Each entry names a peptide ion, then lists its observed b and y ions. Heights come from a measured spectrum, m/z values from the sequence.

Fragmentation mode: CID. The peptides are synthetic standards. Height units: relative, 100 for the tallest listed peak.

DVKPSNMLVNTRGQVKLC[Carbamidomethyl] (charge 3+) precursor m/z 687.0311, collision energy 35
  215.103 1 b(2)
  260.152 1 y(4)^2+
  264.145 1 b(5)^2+
  292.133 3 y(2)
  321.166 1 b(6)^2+
  324.181 1 y(5)^2+
  343.198 1 b(3)
  352.692 1 y(6)^2+
  420.228 2 y(3)
  440.250 2 b(4)
  443.229 1 b(8)^2+
  481.266 1 y(8)^2+
  519.296 2 y(4)
  527.282 2 b(5)
  538.287 2 y(9)^2+
  587.822 1 y(10)^2+
  600.308 6 b(11)^2+
  641.325 4 b(6)
  644.364 8 y(11)^2+
  647.354 4 y(5)
  678.359 13 b(12)^2+
  704.376 2 y(6)
  706.869 1 b(13)^2+
  709.884 3 y(12)^2+
  766.905 3 y(13)^2+
  770.899 9 b(14)^2+
  772.366 3 b(7)
  810.421 6 y(14)^2+
  820.433 5 b(15)^2+
  858.948 100 y(15)^2+
  860.477 39 y(7)
  884.480 8 b(16)^2+
  885.450 5 b(8)
  922.995 4 y(16)^2+
  941.022 8 b(17)^2+
  961.525 1 y(8)
  972.530 1 y(17)^2+
  984.518 1 b(9)
  1075.568 2 y(9)
  1098.561 1 b(10)
  1174.636 1 y(10)
  1199.609 1 b(11)
  1287.720 1 y(11)
  1355.710 1 b(12)
  1418.761 1 y(12)

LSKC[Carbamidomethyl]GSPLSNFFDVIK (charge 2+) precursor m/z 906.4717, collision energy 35
  260.197 7 y(2)
  329.218 9 b(3)
  359.265 25 y(3)
  422.223 5 b(8)^2+
  465.739 8 b(9)^2+
  474.292 12 y(4)
  485.256 6 y(8)^2+
  489.249 31 b(4)
  541.798 5 y(9)^2+
  546.270 5 b(5)
  590.324 12 y(10)^2+
  596.295 6 b(11)^2+
  621.361 19 y(5)
  633.302 44 b(6)
  662.351 25 y(12)^2+
  727.343 26 b(13)^2+
  730.355 13 b(7)
  742.366 33 y(13)^2+
  768.429 53 y(6)
  776.877 48 b(14)^2+
  806.414 18 y(14)^2+
  833.419 24 b(15)^2+
  843.439 48 b(8)
  882.472 37 y(7)
  930.471 12 b(9)
  969.504 21 y(8)
  1044.514 20 b(10)
  1082.588 31 y(9)
  1179.641 100 y(10)
  1191.583 5 b(11)
  1266.673 19 y(11)
  1323.694 29 y(12)
  1338.651 5 b(12)
  1453.678 14 b(13)
  1483.725 18 y(13)
  1552.746 14 b(14)
  1665.830 10 b(15)

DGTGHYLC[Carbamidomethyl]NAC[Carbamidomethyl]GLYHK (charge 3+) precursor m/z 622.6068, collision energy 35
  224.121 1 y(3)^2+
  234.596 1 b(5)^2+
  274.103 3 b(3)
  280.663 1 y(4)^2+
  284.172 10 y(2)
  309.174 4 y(5)^2+
  316.127 1 b(6)^2+
  331.125 2 b(4)
  372.669 4 b(7)^2+
  447.235 24 y(3)
  452.685 7 b(8)^2+
  468.184 10 b(5)
  481.729 7 y(8)^2+
  509.706 12 b(9)^2+
  545.225 40 b(10)^2+
  560.319 12 y(4)
  561.745 24 y(9)^2+
  617.341 7 y(5)
  618.287 1 y(10)^2+
  625.240 1 b(11)^2+
  631.247 10 b(6)
  653.751 4 b(12)^2+
  710.293 8 b(13)^2+
  744.331 28 b(7)
  777.371 100 y(6)
  791.824 3 b(14)^2+
  847.382 13 y(14)^2+
  848.408 32 y(7)
  904.362 17 b(8)
  962.451 18 y(8)
  1018.405 10 b(9)
  1089.442 19 b(10)
  1122.482 3 y(9)
  1235.566 1 y(10)
  1249.472 1 b(11)
  1306.494 1 b(12)
  1398.629 1 y(11)
  1419.578 1 b(13)
  1582.641 1 b(14)